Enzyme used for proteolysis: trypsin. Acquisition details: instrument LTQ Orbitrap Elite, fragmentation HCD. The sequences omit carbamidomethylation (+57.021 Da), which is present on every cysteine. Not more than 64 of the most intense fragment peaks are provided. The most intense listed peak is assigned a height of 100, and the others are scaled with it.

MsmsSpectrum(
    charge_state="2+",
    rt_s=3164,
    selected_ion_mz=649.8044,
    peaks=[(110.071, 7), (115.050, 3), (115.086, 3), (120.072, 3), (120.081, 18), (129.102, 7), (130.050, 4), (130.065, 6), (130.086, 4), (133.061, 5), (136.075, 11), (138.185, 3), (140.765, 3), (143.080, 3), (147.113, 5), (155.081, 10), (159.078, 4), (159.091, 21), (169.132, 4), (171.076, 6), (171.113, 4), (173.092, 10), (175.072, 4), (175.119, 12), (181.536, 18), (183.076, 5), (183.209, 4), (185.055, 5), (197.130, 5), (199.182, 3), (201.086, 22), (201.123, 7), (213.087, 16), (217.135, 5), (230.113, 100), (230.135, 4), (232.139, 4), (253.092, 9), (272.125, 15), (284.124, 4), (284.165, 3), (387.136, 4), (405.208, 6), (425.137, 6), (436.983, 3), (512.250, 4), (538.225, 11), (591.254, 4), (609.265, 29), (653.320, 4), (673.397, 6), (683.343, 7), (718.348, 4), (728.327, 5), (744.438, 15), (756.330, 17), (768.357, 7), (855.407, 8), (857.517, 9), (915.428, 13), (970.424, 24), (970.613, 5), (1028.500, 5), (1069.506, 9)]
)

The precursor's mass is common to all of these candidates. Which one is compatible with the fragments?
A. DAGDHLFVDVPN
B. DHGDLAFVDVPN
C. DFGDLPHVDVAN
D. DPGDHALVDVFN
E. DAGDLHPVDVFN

Answer B: DHGDLAFVDVPN. Matching b and y ions: 7 for A, 9 for B, 1 for C, 2 for D and 2 for E.

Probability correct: 99%
Interpreted peaks: Imm-H = 110.07, y1-H2O = 115.05, Imm-F = 120.08, y1 = 133.06, int. VP-CO = 169.13, int. VP = 197.13, y2-NH3 = 213.09, y2 = 230.11, b2 = 253.09, b4 = 425.14, b5 = 538.23, b6-H2O = 591.25, b6 = 609.27, b7 = 756.33, b8 = 855.41, b9 = 970.42, y10-H2O = 1028.50